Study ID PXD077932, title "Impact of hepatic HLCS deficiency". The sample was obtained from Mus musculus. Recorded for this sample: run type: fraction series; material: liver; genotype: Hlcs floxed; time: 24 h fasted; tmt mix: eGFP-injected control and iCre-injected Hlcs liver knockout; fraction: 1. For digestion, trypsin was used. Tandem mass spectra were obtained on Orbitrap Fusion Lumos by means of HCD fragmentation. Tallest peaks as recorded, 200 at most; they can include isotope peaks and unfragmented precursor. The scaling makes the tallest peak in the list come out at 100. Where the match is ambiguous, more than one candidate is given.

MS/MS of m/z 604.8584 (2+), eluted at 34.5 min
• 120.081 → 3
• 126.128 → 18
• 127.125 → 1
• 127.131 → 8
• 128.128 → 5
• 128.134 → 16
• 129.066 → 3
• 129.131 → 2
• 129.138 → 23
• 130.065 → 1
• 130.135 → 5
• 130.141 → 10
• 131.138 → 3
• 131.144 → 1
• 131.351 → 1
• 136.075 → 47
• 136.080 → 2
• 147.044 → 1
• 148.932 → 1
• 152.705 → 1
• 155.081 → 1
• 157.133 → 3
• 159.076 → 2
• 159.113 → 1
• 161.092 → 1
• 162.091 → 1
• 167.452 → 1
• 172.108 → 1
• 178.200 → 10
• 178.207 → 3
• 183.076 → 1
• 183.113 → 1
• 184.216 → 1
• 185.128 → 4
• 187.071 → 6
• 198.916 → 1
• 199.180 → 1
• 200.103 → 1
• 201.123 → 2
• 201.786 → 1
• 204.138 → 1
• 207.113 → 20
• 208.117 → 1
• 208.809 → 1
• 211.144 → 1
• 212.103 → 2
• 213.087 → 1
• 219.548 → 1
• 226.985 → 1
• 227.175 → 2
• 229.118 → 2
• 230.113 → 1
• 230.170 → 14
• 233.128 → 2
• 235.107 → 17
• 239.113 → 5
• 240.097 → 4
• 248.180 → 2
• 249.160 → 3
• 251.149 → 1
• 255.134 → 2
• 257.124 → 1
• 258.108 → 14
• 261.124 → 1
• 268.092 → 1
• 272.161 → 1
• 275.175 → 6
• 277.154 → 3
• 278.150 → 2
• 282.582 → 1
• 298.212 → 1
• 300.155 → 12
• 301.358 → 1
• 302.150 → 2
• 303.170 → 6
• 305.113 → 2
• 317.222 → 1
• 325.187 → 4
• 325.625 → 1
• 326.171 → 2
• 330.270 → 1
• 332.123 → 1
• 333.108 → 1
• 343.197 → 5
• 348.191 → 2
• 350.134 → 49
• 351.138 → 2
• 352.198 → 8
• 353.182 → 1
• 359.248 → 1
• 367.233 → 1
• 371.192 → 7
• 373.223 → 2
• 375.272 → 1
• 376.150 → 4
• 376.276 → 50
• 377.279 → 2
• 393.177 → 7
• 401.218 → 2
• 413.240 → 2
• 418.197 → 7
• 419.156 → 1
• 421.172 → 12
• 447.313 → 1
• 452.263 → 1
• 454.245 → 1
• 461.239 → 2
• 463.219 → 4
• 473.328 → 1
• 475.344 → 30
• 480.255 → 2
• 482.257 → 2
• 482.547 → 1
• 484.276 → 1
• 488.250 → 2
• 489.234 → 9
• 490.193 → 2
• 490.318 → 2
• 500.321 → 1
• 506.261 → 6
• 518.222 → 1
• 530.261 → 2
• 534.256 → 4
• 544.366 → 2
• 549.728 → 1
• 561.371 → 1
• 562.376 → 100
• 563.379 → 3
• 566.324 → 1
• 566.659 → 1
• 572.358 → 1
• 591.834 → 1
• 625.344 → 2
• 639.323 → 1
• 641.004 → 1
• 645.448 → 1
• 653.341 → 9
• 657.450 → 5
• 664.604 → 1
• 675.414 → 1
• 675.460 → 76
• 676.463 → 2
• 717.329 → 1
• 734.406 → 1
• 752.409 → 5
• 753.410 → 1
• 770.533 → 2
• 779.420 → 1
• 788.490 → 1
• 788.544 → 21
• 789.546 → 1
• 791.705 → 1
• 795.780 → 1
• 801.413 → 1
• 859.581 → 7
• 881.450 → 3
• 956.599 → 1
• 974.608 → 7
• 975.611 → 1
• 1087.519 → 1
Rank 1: YADALLSVK(tmt) [almost certain]
PTMs: a TMT 6/10/11-plex tag on K9; Theoretical neutral mass: 1207.7015 Da; Error: +0.6 ppm; Share of listed intensity explained: 76%; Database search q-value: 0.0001; Source protein: Ras GTPase-activating-like protein IQGAP2 (Iqgap2, Q3UQ44); Protein positions: 412-420; Residues the ladder does not order: Y1-A2
Fragment matches: 126.128: tag reporter | 127.125: tag reporter | 127.131: tag reporter | 128.128: tag reporter | 128.134: tag reporter | 129.131: tag reporter | 129.138: tag reporter | 130.135: tag reporter | 130.141: tag reporter | 131.138: tag reporter | 131.144: tag reporter | 136.075: immonium Y | 157.133: AL-CO internal | 159.076: AD-CO internal | 183.113: LS-H2O internal | 185.128: AL internal | 187.071: AD internal | 199.180: LL-CO internal | 201.123: LS internal | 207.113: a2 | 208.117: a2 iso1 | 227.175: LL internal | 230.170: cleaved tag | 235.107: b2 | 258.108: ADA internal | 298.212: ALL internal | 300.155: DAL internal | 332.123: b3-H2O | 350.134: b3 | 351.138: b3 iso1 | 359.248: y1-NH3 | 371.192: ADAL internal | 376.276: y1 | 377.279: y1 iso1 | 393.177: a4 | 413.240: DALL internal | 421.172: b4 | 475.344: y2 | 506.261: a5 | 534.256: b5 | 544.366: y3-H2O | 562.376: y3 | 563.379: y3 iso1 | 657.450: y4-H2O | 675.460: y4 | 676.463: y4 iso1 | 770.533: y5-H2O | 788.544: y5 | 789.546: y5 iso1 | 859.581: y6 | 956.599: y7-H2O | 974.608: y7 | 975.611: y7 iso1